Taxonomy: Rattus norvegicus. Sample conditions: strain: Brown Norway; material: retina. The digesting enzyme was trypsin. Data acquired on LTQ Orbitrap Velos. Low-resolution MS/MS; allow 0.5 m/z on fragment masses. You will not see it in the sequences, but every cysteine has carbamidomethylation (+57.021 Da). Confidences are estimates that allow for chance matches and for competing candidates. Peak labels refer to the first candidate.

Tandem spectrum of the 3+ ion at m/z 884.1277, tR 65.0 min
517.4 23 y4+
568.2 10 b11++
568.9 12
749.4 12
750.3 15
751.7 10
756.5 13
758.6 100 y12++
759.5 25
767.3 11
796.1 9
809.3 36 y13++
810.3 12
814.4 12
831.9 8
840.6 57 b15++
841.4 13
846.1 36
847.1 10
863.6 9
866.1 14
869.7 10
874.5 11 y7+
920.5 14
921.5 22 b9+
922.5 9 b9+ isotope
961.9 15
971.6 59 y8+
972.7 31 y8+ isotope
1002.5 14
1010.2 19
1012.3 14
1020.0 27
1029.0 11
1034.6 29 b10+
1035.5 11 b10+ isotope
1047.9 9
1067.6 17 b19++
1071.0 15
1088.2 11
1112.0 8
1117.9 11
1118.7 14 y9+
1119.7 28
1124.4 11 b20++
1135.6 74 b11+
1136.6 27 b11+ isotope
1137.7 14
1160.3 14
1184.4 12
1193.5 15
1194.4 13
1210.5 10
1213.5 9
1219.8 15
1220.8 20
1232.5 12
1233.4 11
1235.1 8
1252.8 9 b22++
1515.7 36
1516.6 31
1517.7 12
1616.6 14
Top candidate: HEPIGVCGAITPWNFPLLMLAWK (confidence 0.90)
Mods: only the fixed ones; Theoretical neutral mass: 2649.3600 Da; Precursor error: +0.5 ppm; Bond coverage: 9 of 22; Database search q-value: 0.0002; Observed mass: 2649.361 Da; Order not shown by the fragments: H1-A9, P12-N14, L17-M19, A21-W22